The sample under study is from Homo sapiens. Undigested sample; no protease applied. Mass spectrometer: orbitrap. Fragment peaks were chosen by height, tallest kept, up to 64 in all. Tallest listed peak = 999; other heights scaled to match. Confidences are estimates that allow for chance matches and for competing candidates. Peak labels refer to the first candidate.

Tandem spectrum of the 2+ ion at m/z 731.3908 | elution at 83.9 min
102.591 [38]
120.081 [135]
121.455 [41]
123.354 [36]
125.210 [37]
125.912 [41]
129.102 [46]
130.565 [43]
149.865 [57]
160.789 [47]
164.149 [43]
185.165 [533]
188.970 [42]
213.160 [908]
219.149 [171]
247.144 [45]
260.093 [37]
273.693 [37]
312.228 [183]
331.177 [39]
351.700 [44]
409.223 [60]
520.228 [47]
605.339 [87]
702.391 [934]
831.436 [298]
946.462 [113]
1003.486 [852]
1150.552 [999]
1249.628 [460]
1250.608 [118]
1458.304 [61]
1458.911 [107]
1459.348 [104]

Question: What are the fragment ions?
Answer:
- 120.08: immonium F
- 185.17: a2
- 213.16: b2
- 219.15: internal-VF-CO
- 247.14: internal-VF
- 312.23: b3
- 351.70: y6++
- 409.22: y3
- 605.34: y5
- 702.39: y6
- 831.44: y7
- 946.46: y8
- 1003.49: y9
- 1150.55: y10
- 1249.63: y11

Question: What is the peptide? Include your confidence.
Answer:
#1 IVVFGDEPPVFSR: 0.99

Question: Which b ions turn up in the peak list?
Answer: b2 and b3.